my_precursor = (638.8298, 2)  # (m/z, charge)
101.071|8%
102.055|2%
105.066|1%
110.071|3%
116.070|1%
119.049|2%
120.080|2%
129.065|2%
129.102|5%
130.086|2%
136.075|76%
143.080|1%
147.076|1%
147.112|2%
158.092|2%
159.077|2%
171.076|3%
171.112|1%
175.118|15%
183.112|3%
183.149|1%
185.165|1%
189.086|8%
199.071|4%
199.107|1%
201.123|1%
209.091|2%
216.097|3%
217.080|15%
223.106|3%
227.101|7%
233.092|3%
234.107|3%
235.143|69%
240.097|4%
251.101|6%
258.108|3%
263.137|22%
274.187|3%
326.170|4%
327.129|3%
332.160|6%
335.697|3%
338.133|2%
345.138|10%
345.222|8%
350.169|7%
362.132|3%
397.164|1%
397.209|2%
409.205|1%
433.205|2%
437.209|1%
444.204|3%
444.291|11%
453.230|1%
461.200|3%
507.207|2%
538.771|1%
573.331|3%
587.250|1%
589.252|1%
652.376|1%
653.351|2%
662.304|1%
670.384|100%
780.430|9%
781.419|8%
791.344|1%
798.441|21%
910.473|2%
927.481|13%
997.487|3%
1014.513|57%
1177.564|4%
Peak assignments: 101.071 -> immonium Q, 102.055 -> immonium E, 136.075 -> immonium Y, 158.092 -> y1-17, 171.112 -> int. VA, 175.118 -> y1, 189.086 -> int. SE-28, 199.071 -> int. SE-18, 199.107 -> int. PE-28, 209.091 -> int. PE-18, 217.080 -> int. SE, 223.106 -> int. YS-28, 227.101 -> int. PE, 233.092 -> int. YS-18, 235.143 -> a2, 240.097 -> int. EQ-18, 251.101 -> int. YS, 258.108 -> int. EQ, 263.137 -> b2, 274.187 -> y2, 326.170 -> int. PEV, 327.129 -> int. SEQ-18, 332.160 -> b3-18, 335.697 -> y6(2+), 345.138 -> int. SEQ, 345.222 -> y3, 350.169 -> b3, 397.209 -> int. PEVA, 444.291 -> y4, 461.200 -> b4-18, 573.331 -> y5, 589.252 -> b5-18, 652.376 -> y6-18, 653.351 -> y6-17, 670.384 -> y6, 780.430 -> y7-18, 781.419 -> y7-17, 798.441 -> y7, 927.481 -> y8, 997.487 -> y9-17, 1014.513 -> y9
Peptide call: VYSEQPEVAVR (prob. 99%)
Mods: none; Chemical formula: C56H89N15O19; Calculated mass: 1275.6459 Da; Precursor error: -0.7 ppm; Share of listed intensity explained: 89%; Backbone bonds with an ion: 9 of 10; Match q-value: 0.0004; Residues whose order the peaks leave open: V1-Y2

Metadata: The proteins underwent trypsin digestion. Instrument = Q Exactive. Where isotope peaks gave a fragment's charge, it was converted to its singly charged m/z.